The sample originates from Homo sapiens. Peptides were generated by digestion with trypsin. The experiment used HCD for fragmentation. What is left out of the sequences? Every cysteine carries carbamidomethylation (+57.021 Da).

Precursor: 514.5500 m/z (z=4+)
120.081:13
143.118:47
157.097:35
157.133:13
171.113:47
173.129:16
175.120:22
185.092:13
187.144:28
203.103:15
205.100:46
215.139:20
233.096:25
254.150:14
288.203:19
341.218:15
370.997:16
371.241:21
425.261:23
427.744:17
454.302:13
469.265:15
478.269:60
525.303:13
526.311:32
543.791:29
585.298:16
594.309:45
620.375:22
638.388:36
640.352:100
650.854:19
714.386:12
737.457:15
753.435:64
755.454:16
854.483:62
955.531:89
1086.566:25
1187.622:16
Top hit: VALGITTVLTMTTINTHLR
Chance of being right: 90%
Mods: none
Formula: C90H159N25O27S
Explained intensity: 82%
Bond coverage: 14 of 18
Residues the ladder does not order: V1-A2, L3-G4, T6-V8
Annotated peaks: a_2 at 143.118; b_2 at 171.113; y_1 at 175.120; internal TT-H2O at 185.092; internal IT-CO at 187.144; internal TT at 203.103; internal TM-CO at 205.100; internal IT at 215.139; internal TM at 233.096; y_2 at 288.203; b_4 at 341.218; y_3 at 425.261; y_7^2+ at 427.744; b_5 at 454.302; y_8-H2O^2+ at 469.265; y_8^2+ at 478.269; y_4 at 526.311; y_9^2+ at 543.791; y_10^2+ at 594.309; b_7-H2O at 638.388; y_5 at 640.352; y_11^2+ at 650.854; b_8-H2O at 737.457; y_6 at 753.435; y_7 at 854.483; y_8 at 955.531; y_9 at 1086.566; y_10 at 1187.622